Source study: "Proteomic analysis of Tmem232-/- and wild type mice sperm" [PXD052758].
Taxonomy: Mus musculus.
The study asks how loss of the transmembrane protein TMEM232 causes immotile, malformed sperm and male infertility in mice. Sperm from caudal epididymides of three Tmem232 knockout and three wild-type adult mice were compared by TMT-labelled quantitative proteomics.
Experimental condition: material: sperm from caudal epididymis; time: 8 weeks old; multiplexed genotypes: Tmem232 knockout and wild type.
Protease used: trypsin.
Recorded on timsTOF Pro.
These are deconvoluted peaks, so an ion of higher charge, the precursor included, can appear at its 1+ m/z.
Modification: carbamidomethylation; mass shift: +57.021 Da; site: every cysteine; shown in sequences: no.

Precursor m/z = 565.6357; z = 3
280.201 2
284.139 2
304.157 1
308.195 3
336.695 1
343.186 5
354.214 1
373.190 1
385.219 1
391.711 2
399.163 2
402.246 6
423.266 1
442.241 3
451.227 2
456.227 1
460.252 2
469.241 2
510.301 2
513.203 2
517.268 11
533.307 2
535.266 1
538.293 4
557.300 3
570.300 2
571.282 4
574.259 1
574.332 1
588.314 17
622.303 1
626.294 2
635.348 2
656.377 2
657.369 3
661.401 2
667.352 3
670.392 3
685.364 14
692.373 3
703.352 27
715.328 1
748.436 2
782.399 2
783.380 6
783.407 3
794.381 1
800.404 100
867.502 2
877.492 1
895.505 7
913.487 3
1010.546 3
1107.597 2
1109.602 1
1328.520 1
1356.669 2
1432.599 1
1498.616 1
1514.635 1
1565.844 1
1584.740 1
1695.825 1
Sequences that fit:
1) FSKPQPPIPWDNLR [99%]
Elemental formula: C80H119N21O20
Calculated monoisotopic mass: 1693.8940 Da
Share of listed intensity explained: 81%
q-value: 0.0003
Source protein: Carboxylesterase 5A (Ces5a, Q6AW46)
Taxon: Mus musculus
Residues whose order the peaks leave open: F1-P4, N12-R14
Peak annotations: 402.25 is y3, 517.27 is y4, 703.35 is y5, 800.40 is y6, 913.49 is y7, 1010.55 is y8, 1107.60 is y9, 460.25 is b4, 588.31 is b5, 685.36 is b6, 343.19 is b6^2, 391.71 is b7^2, 895.51 is b8, 385.22 is y3-17, 782.40 is y6-18, 783.38 is y6-17, 442.24 is b4-18, 570.30 is b5-18, 571.28 is b5-17, 667.35 is b6-18, 877.49 is b8-18, 657.37 is a6, 867.50 is a8, 284.14 is int. PW, 308.20 is int. PPI, 354.21 is int. KPQ, 399.16 is int. PWD, 533.31 is int. PQPPI, 626.29 is int. PWDNL